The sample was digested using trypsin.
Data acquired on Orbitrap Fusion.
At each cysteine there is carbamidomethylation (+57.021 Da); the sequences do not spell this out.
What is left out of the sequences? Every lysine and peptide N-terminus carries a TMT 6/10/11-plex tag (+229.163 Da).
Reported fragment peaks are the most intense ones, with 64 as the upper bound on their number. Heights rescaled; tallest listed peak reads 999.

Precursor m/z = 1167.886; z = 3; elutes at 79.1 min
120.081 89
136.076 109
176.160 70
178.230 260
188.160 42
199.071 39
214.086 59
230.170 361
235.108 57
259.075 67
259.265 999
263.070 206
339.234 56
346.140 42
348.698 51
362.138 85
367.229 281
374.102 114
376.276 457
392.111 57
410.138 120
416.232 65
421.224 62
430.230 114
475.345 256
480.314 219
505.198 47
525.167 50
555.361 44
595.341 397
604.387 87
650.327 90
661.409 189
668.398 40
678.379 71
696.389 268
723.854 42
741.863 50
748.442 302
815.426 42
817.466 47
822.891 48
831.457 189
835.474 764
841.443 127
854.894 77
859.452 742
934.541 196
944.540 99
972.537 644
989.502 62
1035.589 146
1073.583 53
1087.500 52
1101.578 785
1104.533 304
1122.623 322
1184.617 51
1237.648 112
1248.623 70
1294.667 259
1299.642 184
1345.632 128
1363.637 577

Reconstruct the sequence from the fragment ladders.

Precursor: m/z 1167.886; charge: 3+; neutral mass: 3500.636 Da.

Start at 19.018 (water plus a proton) and follow the y series from the C-terminus:
y1 376.276: +357.258 = K(+229.16)
y2 475.345: +99.069 = V
y3 604.387: +129.042 = E
y4 661.409: +57.022 = G
y5 748.442: +87.033 = S
y6 835.474: +87.032 = S
y7 934.541: +99.067 = V
y8 1035.589: +101.048 = T
y9 1122.623: +87.034 = S
What remains between the final y ion and the whole peptide (MH+)? 2379.02 = a gap (residues unknown)

Reading the b ions from the N-terminus, with a proton (1.007) as the start:
b1 367.229: +366.222 = H with the terminal +229.16
b2 480.314: +113.085 = L/I
b3 595.341: +115.027 = D
b4 696.389: +101.048 = T
b5 859.452: +163.063 = Y
b6 972.537: +113.085 = L/I
b7 1101.578: +129.041 = E
b8 1248.623: +147.045 = M(+15.99)
b9 1363.637: +115.014 = D

Given the precursor mass, the b ion at 1363.637 and the y ion at 1122.623 break bonds that are 1016.39 apart: a gap (residues unknown)

From these steps alone: HLDTYLEM[Oxidation]D[gap 1016.39]STVSSGEVK. Leu and Ile weigh the same, so both are written L.

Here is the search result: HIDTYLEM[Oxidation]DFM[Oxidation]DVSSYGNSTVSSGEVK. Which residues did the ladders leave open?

- FM[Oxidation]DVSSYGN: calculated 1016.391, observed 1016.39
Its calculated mass is 3500.637 Da, and the precursor gives 3500.636.

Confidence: 99%
Marked peaks: b7 at 1101.58, y6 at 835.47, b5 at 859.45, b6 at 972.54, b9 at 1363.64, y1 at 376.28, b3 at 595.34, cleaved tag at 230.17, y9 at 1122.62, y5 at 748.44, b1 at 367.23, b4 at 696.39, y2 at 475.35, b2 at 480.31, M[Oxidation]D internal at 263.07, y7 at 934.54, a5 at 831.46, y4 at 661.41, b9-CH4SO at 1299.64, y8 at 1035.59, b9-H2O at 1345.63, b5-H2O at 841.44, M[Oxidation]DF internal at 410.14, EM[Oxidation]D-H2O internal at 374.10, b5^2+ at 430.23, imm Y at 136.08, a6 at 944.54, imm F at 120.08, y3 at 604.39, M[Oxidation]DV internal at 362.14, b4-H2O at 678.38, b8 at 1248.62, b5-H2O^2+ at 421.22, EM[Oxidation]D internal at 392.11, a1 at 339.23, a7 at 1073.58, b8-CH4SO at 1184.62, b4^2+ at 348.70, DFM[Oxidation]D internal at 525.17, y6-H2O at 817.47, LEM[Oxidation]D internal at 505.20, a4 at 668.40